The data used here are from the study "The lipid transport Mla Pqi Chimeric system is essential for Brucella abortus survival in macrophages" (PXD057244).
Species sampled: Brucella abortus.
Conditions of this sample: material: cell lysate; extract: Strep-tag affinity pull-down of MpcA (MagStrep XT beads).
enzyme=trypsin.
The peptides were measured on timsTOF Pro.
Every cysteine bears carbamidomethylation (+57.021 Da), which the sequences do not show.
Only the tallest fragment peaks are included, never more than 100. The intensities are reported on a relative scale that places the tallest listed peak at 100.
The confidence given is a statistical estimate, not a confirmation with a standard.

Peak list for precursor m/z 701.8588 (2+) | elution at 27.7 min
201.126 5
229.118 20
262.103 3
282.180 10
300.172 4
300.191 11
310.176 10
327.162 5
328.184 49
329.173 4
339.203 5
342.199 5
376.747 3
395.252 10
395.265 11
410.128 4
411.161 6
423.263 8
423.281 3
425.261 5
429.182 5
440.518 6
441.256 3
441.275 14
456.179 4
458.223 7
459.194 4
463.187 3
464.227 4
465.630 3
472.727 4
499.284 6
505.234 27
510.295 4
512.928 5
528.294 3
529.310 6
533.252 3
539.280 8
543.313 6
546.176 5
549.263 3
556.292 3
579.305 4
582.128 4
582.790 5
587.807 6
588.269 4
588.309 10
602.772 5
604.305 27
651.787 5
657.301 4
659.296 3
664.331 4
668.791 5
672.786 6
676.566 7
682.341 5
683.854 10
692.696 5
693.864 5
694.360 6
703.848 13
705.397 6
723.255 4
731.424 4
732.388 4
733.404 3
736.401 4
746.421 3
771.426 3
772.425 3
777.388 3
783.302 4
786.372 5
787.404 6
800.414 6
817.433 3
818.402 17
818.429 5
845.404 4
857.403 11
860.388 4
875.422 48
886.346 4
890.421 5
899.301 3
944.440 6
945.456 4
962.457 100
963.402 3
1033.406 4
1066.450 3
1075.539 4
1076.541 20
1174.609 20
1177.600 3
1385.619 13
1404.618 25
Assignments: 201.126 -> a2 | 229.118 -> b2 | 300.191 -> a3 | 310.176 -> b3-H2O | 328.184 -> b3 | 423.263 -> b4-H2O | 441.275 -> b4 | 472.727 -> y10-H2O²⁺ | 505.234 -> y5 | 510.295 -> b5-H2O | 587.807 -> y12²⁺ | 604.305 -> y6 | 682.341 -> b7-H2O | 818.402 -> y8 | 857.403 -> y9-H2O | 875.422 -> y9 | 944.440 -> y10-H2O | 962.457 -> y10 | 1075.539 -> y11 | 1174.609 -> y12
Peptide: EVVISGDVVDGSAR
Confidence in the match: very strong
Modified residues: none
Error: -4.9 ppm
Explained intensity: 48%
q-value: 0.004
Species: Brucella abortus
Observed mass: 1401.703 Da